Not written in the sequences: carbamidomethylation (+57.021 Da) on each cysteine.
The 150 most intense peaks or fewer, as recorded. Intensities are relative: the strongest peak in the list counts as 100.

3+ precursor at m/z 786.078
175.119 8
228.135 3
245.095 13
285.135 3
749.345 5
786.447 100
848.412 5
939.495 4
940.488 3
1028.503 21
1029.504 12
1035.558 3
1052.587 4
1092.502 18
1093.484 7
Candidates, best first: {"QVLDLGAQNLIVPM[+15.9949]VSSAEEAR": "90%"}
Modified residues: oxidation on M14
Chemical formula: C100H170N28O35S
Monoisotopic mass: 2355.2104 Da
Intensity explained: 44%
Bond coverage: 6 of 21
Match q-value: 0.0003
Interpreted peaks: 175.119 (y1), 228.135 (b2), 245.095 (int. PM[+15.9949]), 749.345 (y7), 848.412 (y8), 939.495 (b9), 1028.503 (y10-64), 1029.504 (y10-64 isotope), 1035.558 (b10-17), 1092.502 (y10)

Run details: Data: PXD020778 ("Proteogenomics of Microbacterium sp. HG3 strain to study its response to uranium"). The biological material was derived from Microbacterium sp. Experimental condition: strain: HG3. The peptides come from proteins digested with trypsin. Note that the instrument was Q Exactive HF.